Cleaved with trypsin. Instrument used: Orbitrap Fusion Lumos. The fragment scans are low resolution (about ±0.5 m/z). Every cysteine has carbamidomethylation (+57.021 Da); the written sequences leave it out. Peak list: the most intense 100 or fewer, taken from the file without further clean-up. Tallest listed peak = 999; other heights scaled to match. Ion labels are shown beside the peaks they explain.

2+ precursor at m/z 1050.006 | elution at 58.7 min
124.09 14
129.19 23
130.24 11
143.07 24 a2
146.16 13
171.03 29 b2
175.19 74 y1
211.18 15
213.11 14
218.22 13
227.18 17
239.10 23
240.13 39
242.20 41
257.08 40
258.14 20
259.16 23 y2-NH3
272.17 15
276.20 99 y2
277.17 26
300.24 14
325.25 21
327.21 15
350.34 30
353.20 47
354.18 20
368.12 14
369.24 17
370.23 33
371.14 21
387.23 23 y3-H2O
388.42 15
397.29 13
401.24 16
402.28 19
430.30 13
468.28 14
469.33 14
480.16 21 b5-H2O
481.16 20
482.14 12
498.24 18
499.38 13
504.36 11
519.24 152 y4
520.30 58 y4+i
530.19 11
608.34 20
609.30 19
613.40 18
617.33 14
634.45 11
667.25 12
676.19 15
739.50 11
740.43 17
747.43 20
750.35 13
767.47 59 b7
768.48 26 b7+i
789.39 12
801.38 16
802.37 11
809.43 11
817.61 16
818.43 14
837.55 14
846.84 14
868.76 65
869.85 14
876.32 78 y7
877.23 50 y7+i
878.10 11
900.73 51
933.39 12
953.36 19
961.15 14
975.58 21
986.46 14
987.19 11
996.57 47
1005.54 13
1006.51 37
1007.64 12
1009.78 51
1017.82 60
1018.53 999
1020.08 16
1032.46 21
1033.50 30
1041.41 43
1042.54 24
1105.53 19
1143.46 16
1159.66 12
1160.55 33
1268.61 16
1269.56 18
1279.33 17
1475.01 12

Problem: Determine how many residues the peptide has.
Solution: The peptide has 18 residues.

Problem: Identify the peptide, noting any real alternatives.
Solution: GLETPLRPPM[Oxidation]DELDNETR
Certainty: 99%
Lower-ranked matches: n/a

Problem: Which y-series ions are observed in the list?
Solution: y1, y2, y4 and y7.

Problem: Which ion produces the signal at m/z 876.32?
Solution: m/z 876.32 is due to y7, that is, the last 7 residues (ELDNETR), charge 1+.

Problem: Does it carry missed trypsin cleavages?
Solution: Count: 0.

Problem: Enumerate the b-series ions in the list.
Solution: b2 and b7.